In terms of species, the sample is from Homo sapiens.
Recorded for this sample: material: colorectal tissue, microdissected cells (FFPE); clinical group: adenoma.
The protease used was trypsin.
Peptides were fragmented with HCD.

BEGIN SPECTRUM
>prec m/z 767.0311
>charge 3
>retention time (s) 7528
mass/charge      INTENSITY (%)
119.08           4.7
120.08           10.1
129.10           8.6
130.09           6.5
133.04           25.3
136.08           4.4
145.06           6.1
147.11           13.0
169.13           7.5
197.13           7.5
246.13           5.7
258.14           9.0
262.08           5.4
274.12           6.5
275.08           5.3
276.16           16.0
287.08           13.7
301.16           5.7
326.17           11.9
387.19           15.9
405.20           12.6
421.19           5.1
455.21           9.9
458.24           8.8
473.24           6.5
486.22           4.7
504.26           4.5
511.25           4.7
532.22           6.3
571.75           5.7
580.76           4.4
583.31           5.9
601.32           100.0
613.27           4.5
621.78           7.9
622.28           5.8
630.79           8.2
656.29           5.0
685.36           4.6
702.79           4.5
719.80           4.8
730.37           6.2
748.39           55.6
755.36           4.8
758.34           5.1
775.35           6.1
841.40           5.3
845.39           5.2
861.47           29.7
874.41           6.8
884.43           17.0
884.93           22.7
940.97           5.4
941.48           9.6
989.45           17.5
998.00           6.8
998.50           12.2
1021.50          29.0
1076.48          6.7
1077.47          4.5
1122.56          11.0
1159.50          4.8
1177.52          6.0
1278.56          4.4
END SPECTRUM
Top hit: GSC[+57.0215]NLSRVDSTTC[+57.0215]LFPVEEK
Estimated probability: 0.99
PTMs: carbamidomethylation on C3 and carbamidomethylation on C13
Bond coverage: 17 of 19
Order taken from the database: G1-S2, S6-R7
Peak annotations:
* 601.32 = y5
* 748.39 = y6
* 861.47 = y7
* 1021.50 = y8
* 133.04 = immonium C(cam)
* 884.93 = y15++ 13C
* 989.45 = b9
* 884.43 = y15++
* 276.16 = y2
* 387.19 = y3-H2O
* 287.08 = b3-H2O
* 147.11 = y1
* 405.20 = y3
* 998.50 = y17++ 13C
* 326.17 = internal PVE
* 1122.56 = y9
* 120.08 = immonium F
* 455.21 = internal PVEE
* 941.48 = y16++ 13C
* 258.14 = y2-H2O
* 458.24 = internal SRVD
* 129.10 = y1-H2O
* 630.79 = b12-H2O++
* 169.13 = internal PV-CO
* 197.13 = internal PV
* 874.41 = b8
* 998.00 = y17++
* 1076.48 = b10
* 473.24 = internal FPVE
* 274.12 = internal C[+57.0215]L
* 130.09 = y1-NH3
* 532.22 = b5
* 730.37 = y6-H2O
* 775.35 = b7
* 145.06 = b2
* 1177.52 = b11
* 583.31 = y5-H2O
* 301.16 = y5++
* 246.13 = internal C[+57.0215]L-CO
* 940.97 = y16++
* 262.08 = internal TC[+57.0215]
* 275.08 = internal C[+57.0215]N
* 421.19 = internal C[+57.0215]LF
* 1159.50 = b11-H2O
* 719.80 = b13++
* 486.22 = b9-H2O++
* 511.25 = y8++
* 504.26 = y4
* 1278.56 = b12
* 580.76 = b11-NH3++